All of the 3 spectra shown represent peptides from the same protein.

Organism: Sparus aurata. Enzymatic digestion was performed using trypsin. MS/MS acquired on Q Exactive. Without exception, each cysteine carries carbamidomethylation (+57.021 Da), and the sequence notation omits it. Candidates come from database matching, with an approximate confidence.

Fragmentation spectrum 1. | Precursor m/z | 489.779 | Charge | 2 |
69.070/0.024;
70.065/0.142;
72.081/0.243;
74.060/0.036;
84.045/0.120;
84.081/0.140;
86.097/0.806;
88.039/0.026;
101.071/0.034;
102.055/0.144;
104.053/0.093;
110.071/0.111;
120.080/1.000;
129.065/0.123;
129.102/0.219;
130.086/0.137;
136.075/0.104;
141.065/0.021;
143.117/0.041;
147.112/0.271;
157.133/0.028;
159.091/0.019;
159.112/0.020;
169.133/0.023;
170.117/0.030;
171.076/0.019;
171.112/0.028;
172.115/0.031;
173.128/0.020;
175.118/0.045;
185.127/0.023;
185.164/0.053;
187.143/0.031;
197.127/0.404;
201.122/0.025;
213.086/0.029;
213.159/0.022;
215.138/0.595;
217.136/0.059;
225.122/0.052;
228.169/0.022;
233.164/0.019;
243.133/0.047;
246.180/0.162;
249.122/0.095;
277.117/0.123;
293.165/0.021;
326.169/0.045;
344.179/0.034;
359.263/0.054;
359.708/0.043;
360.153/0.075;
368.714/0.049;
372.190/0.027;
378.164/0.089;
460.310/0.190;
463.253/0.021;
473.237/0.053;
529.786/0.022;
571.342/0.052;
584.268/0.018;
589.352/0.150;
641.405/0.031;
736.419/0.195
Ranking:
#1 EIFETLVK [very strong, 99%]
Peak labels:
69.070/0.024 "?";
70.065/0.142 "?";
72.081/0.243 "Imm-V";
74.060/0.036 "Imm-T";
84.045/0.120 "Imm-E-H2O";
84.081/0.140 "Imm-K-NH3";
86.097/0.806 "Imm-L/I";
88.039/0.026 "?";
101.071/0.034 "?";
102.055/0.144 "a1";
104.053/0.093 "?";
110.071/0.111 "?";
120.080/1.000 "Imm-F";
129.065/0.123 "?";
129.102/0.219 "y1-H2O";
130.086/0.137 "y1-NH3";
136.075/0.104 "?";
141.065/0.021 "?";
143.117/0.041 "?";
147.112/0.271 "y1";
157.133/0.028 "?";
159.091/0.019 "?";
159.112/0.020 "?";
169.133/0.023 "?";
170.117/0.030 "?";
171.076/0.019 "?";
171.112/0.028 "?";
172.115/0.031 "?";
173.128/0.020 "?";
175.118/0.045 "?";
185.127/0.023 "?";
185.164/0.053 "int. LV-CO";
187.143/0.031 "?";
197.127/0.404 "?";
201.122/0.025 "?";
213.086/0.029 "?";
213.159/0.022 "int. LV";
215.138/0.595 "a2";
217.136/0.059 "?";
225.122/0.052 "b2-H2O";
228.169/0.022 "y2-H2O";
233.164/0.019 "?";
243.133/0.047 "b2";
246.180/0.162 "y2";
249.122/0.095 "int. FE-CO";
277.117/0.123 "int. FE";
293.165/0.021 "?";
326.169/0.045 "int. ETL-H2O";
344.179/0.034 "int. ETL";
359.263/0.054 "y3";
359.708/0.043 "y6-H2O^2";
360.153/0.075 "int. FET-H2O";
368.714/0.049 "y6^2";
372.190/0.027 "b3-H2O";
378.164/0.089 "int. FET";
460.310/0.190 "y4";
463.253/0.021 "?";
473.237/0.053 "?";
529.786/0.022 "?";
571.342/0.052 "y5-H2O";
584.268/0.018 "?";
589.352/0.150 "y5";
641.405/0.031 "?";
736.419/0.195 "y6"

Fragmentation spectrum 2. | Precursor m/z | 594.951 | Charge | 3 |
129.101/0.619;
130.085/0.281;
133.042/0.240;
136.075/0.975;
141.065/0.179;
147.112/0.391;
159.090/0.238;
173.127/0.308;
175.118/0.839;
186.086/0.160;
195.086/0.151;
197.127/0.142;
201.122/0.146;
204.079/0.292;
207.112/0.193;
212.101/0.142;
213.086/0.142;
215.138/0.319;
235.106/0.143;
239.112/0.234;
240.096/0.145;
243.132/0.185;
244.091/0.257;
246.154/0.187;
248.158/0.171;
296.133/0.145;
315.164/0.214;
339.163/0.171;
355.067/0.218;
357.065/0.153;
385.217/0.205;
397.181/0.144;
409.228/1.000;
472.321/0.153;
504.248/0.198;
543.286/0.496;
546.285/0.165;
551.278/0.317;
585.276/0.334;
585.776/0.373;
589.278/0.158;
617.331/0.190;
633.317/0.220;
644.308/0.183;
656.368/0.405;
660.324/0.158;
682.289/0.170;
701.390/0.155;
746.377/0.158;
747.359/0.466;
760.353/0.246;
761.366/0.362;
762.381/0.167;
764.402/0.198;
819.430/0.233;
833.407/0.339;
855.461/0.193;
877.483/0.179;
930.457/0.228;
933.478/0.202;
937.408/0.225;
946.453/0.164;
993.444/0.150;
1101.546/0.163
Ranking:
#1 WATHGEPSAVNSHPHR [very strong, 99%]
Peak labels:
129.101/0.619 "?";
130.085/0.281 "?";
133.042/0.240 "?";
136.075/0.975 "?";
141.065/0.179 "?";
147.112/0.391 "?";
159.090/0.238 "Imm-W";
173.127/0.308 "?";
175.118/0.839 "y1";
186.086/0.160 "?";
195.086/0.151 "?";
197.127/0.142 "?";
201.122/0.146 "?";
204.079/0.292 "?";
207.112/0.193 "?";
212.101/0.142 "?";
213.086/0.142 "?";
215.138/0.319 "?";
235.106/0.143 "?";
239.112/0.234 "?";
240.096/0.145 "?";
243.132/0.185 "?";
244.091/0.257 "?";
246.154/0.187 "?";
248.158/0.171 "?";
296.133/0.145 "int. THG";
315.164/0.214 "?";
339.163/0.171 "?";
355.067/0.218 "?";
357.065/0.153 "?";
385.217/0.205 "?";
397.181/0.144 "?";
409.228/1.000 "y3";
472.321/0.153 "?";
504.248/0.198 "?";
543.286/0.496 "?";
546.285/0.165 "y4";
551.278/0.317 "y10^2";
585.276/0.334 "?";
585.776/0.373 "?";
589.278/0.158 "prec-NH3^3";
617.331/0.190 "?";
633.317/0.220 "y5";
644.308/0.183 "y12^2";
656.368/0.405 "?";
660.324/0.158 "?";
682.289/0.170 "b6";
701.390/0.155 "?";
746.377/0.158 "?";
747.359/0.466 "y6";
760.353/0.246 "?";
761.366/0.362 "?";
762.381/0.167 "?";
764.402/0.198 "?";
819.430/0.233 "?";
833.407/0.339 "?";
855.461/0.193 "?";
877.483/0.179 "?";
930.457/0.228 "?";
933.478/0.202 "?";
937.408/0.225 "b9";
946.453/0.164 "?";
993.444/0.150 "?";
1101.546/0.163 "y10"
Probably mixed in: CADDSETANYISAHTK [z=3] - 147.112 (y1), 248.158 (y2), 385.217 (y3), 543.286 (y5), 656.368 (y6), 819.430 (y7), 933.478 (y8)

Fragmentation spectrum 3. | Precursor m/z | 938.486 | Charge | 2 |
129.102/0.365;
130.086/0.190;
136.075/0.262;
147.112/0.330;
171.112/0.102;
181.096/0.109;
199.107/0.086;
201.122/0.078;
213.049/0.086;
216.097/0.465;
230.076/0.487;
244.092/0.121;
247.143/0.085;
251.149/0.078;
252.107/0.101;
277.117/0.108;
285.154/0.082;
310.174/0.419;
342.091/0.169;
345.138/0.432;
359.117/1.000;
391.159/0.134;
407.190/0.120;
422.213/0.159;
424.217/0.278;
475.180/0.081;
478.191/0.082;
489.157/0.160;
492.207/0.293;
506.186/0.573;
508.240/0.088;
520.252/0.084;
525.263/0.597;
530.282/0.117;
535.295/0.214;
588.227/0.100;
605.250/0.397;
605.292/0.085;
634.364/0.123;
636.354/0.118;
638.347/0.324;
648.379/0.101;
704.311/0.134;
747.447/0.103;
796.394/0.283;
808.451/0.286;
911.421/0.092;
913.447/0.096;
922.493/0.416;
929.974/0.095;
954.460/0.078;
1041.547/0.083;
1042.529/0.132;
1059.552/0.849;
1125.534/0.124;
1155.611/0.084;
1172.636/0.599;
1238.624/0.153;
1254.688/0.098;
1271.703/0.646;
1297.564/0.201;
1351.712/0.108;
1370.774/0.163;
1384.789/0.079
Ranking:
#1 DNEFVVIHNGIITNYK [very strong, 99%]
Peak labels:
129.102/0.365 "y1-H2O";
130.086/0.190 "y1-NH3";
136.075/0.262 "Imm-Y";
147.112/0.330 "y1";
171.112/0.102 "int. GI";
181.096/0.109 "?";
199.107/0.086 "?";
201.122/0.078 "?";
213.049/0.086 "b2-NH3";
216.097/0.465 "int. TN";
230.076/0.487 "b2";
244.092/0.121 "int. NE";
247.143/0.085 "int. FV";
251.149/0.078 "int. IH";
252.107/0.101 "int. HN";
277.117/0.108 "int. EF";
285.154/0.082 "int. NGI";
310.174/0.419 "y2";
342.091/0.169 "b3-NH3";
345.138/0.432 "?";
359.117/1.000 "b3";
391.159/0.134 "int. NEF";
407.190/0.120 "y3-NH3";
422.213/0.159 "int. IHNG";
424.217/0.278 "y3";
475.180/0.081 "?";
478.191/0.082 "a4";
489.157/0.160 "b4-NH3";
492.207/0.293 "?";
506.186/0.573 "b4";
508.240/0.088 "y4-NH3";
520.252/0.084 "?";
525.263/0.597 "y4";
530.282/0.117 "y9^2";
535.295/0.214 "?";
588.227/0.100 "b5-NH3";
605.250/0.397 "b5";
605.292/0.085 "?";
634.364/0.123 "?";
636.354/0.118 "y11^2";
638.347/0.324 "y5";
648.379/0.101 "?";
704.311/0.134 "?";
747.447/0.103 "?";
796.394/0.283 "?";
808.451/0.286 "y7";
911.421/0.092 "?";
913.447/0.096 "?";
922.493/0.416 "y8";
929.974/0.095 "?";
954.460/0.078 "b8";
1041.547/0.083 "y9-H2O";
1042.529/0.132 "y9-NH3";
1059.552/0.849 "y9";
1125.534/0.124 "b10";
1155.611/0.084 "y10-NH3";
1172.636/0.599 "y10";
1238.624/0.153 "?";
1254.688/0.098 "?";
1271.703/0.646 "y11";
1297.564/0.201 "?";
1351.712/0.108 "?";
1370.774/0.163 "y12";
1384.789/0.079 "?"

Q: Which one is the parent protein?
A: glutamine--fructose-6-phosphate transaminase (isomerizing) (GFPT2, A0A671WGV0).

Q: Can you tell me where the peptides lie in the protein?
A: EIFETLVK (19-26), WATHGEPSAVNSHPHR (97-112), DNEFVVIHNGIITNYK (116-131).

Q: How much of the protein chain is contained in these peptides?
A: Covered: 40 of 696 residues = 6%.